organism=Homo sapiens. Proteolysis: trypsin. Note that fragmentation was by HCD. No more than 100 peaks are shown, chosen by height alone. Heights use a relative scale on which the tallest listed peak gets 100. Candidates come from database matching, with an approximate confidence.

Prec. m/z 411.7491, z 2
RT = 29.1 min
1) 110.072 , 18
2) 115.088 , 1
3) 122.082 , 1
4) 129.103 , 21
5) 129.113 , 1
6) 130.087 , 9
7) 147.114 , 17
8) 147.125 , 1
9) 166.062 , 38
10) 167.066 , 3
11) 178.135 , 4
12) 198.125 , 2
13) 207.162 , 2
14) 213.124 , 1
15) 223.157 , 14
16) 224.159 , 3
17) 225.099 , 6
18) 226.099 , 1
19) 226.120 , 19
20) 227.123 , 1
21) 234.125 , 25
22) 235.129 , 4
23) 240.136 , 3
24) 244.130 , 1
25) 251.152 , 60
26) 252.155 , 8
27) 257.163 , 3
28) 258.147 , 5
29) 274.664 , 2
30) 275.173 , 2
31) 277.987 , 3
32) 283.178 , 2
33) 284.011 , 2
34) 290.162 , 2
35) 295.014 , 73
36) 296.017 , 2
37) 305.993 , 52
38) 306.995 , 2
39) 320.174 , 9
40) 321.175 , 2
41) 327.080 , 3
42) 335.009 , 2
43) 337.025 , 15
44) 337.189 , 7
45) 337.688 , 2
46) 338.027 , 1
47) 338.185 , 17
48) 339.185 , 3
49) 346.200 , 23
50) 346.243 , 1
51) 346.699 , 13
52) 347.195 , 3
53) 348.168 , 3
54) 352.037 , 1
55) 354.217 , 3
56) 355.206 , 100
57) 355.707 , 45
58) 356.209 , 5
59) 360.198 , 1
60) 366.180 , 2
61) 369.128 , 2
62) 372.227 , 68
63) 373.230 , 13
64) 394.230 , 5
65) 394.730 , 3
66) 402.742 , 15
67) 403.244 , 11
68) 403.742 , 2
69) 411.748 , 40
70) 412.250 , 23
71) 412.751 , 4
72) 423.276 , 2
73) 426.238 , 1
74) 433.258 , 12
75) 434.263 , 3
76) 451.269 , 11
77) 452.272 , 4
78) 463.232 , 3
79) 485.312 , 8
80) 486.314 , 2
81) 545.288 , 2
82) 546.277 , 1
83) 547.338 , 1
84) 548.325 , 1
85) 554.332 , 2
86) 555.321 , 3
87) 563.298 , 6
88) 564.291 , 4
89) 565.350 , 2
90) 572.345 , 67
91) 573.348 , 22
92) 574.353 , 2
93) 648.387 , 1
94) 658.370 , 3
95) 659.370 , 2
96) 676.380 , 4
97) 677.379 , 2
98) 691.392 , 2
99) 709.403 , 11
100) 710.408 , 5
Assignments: 110.072: imm. H; 129.103: y1-H2O; 130.087: y1-NH3; 147.114: y1; 198.125: internal-PQ-CO; 223.157: a2; 224.159: a2 13C; 225.099: internal-HS; 226.120: internal-PQ; 227.123: internal-PQ 13C; 251.152: b2; 252.155: b2 13C; 257.163: y2-H2O; 258.147: y2-NH3; 274.664: b5^2; 275.173: y2; 320.174: b3-H2O; 321.175: b3-H2O 13C; 338.185: b3; 339.185: b3 13C; 346.200: y6-H2O^2; 346.699: y6-H2O^2 13C; 354.217: y3-H2O; 355.206: y6^2; 355.707: y6^2 13C; 356.209: y6^2 13C2; 372.227: y3; 373.230: y3 13C; 402.742: precursor-H2O^2; 403.244: precursor-H2O^2 13C; 411.748: precursor^2; 412.250: precursor^2 13C; 412.751: precursor^2 13C2; 423.276: a4; 426.238: internal-SLPQ; 433.258: b4-H2O; 434.263: b4-H2O 13C; 451.269: b4; 452.272: b4 13C; 485.312: y4; 486.314: y4 13C; 548.325: b5; 554.332: y5-H2O; 555.321: y5-NH3; 572.345: y5; 573.348: y5 13C; 574.353: y5 13C2; 648.387: a6; 658.370: b6-H2O; 659.370: b6-H2O 13C; 676.380: b6; 677.379: b6 13C; 691.392: y6-H2O; 709.403: y6; 710.408: y6 13C
Putative peptide: IHSLPQK
Certainty: 99%
Modifications: none
Formula: C37H63N11O10
Calculated monoisotopic mass: 821.4759 Da
Intensity explained: 72%
Bonds covered: 6 of 6
Protein: M-phase inducer phosphatase 1 (CDC25A, P30304)
Species: Homo sapiens
Measured neutral mass: 821.484 Da
Order not fixed by the main ion series: none